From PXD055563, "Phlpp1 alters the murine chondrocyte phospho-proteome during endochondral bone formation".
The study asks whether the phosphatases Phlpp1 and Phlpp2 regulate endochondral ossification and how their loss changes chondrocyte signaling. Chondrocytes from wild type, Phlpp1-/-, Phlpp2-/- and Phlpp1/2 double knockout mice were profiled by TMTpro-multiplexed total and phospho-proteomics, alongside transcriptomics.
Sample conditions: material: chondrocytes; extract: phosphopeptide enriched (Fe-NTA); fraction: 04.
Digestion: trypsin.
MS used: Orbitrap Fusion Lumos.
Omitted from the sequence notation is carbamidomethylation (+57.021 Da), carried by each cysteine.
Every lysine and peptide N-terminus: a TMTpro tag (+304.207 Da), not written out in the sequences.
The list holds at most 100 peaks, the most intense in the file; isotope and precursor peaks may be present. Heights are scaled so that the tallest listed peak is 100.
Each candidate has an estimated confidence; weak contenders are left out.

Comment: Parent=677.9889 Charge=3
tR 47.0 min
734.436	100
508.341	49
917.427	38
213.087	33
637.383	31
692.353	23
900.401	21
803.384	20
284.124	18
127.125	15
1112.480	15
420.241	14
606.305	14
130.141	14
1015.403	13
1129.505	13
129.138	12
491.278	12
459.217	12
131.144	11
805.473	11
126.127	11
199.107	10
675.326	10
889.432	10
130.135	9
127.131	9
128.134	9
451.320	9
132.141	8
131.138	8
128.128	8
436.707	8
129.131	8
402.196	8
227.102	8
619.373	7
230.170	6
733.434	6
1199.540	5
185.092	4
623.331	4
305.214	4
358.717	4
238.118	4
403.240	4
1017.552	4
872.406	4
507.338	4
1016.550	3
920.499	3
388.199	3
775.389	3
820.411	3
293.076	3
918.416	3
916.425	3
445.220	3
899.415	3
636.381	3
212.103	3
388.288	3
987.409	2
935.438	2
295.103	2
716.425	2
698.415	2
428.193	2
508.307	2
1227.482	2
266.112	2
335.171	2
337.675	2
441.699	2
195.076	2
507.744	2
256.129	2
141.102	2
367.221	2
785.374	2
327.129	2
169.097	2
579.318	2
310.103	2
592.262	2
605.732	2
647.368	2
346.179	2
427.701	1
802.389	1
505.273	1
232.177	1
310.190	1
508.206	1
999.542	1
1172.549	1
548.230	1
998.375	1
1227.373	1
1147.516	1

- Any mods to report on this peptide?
  Yes, it has phosphorylation on S4.

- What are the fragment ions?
  126.127  reporter ion
127.125  reporter ion
127.131  reporter ion
128.128  reporter ion
128.134  reporter ion
129.131  reporter ion
129.138  reporter ion
130.135  reporter ion
130.141  reporter ion
131.138  reporter ion
131.144  reporter ion
132.141  reporter ion
141.102  internal AP-28
169.097  internal AP
185.092  internal PD-28
199.107  internal PE-28
212.103  internal NP
213.087  internal PD
227.102  internal PE
284.124  internal PDA
305.214  intact tag
310.190  y3-18^2
327.129  internal NPD
358.717  y4-18^2
403.240  y5^2
420.241  b1
451.320  y1
491.278  b2
508.341  y2
606.305  b3
619.373  y3-18
637.383  y3
675.326  b4-98
716.425  y4-18
734.436  y4
803.384  b5-98
805.473  y5
917.427  b6-98
920.499  y6
987.409  a6
998.375  b6-17
999.542  y7-18
1015.403  b6
1017.552  y7
1129.505  b8-98
1227.482  b8

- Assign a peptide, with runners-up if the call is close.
  #1 DADS[Phospho]QNPDAPEGK, probability 0.99

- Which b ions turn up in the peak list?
  b1, b2, b3, b6 and b8.